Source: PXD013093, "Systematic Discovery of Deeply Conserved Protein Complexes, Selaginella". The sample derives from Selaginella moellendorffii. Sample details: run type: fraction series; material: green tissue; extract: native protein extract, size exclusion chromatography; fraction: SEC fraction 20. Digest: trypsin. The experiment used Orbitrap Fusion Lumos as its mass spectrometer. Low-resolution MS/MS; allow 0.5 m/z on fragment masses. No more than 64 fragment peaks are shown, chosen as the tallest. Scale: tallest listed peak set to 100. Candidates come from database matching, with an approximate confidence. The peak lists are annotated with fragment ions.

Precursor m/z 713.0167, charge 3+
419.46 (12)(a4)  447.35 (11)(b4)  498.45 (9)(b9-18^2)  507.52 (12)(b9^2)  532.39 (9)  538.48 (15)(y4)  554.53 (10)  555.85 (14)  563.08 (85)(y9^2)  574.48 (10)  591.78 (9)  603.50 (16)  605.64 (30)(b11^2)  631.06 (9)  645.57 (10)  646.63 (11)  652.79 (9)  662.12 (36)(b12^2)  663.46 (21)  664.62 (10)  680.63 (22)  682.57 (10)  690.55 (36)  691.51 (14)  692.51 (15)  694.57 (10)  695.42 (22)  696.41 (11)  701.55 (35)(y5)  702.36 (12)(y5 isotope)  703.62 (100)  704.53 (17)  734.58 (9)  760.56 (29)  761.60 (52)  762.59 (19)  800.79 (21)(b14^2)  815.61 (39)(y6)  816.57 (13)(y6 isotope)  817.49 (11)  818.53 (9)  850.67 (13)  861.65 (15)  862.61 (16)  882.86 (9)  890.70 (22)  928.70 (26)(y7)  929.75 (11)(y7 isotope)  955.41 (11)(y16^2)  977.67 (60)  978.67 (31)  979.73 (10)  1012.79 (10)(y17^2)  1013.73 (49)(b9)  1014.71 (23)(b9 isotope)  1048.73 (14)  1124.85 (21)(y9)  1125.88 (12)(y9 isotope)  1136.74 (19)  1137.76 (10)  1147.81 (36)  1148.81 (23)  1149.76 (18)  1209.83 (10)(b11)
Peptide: LDAFHAQTEPVINYYNNK
Probability: 99%
Mods: none | Precursor mass error: +0.3 ppm | Bond coverage: 8 of 17 | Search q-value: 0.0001 | Order not shown by the fragments: A3-F4, H5-E9, P10-V11, Y15-K18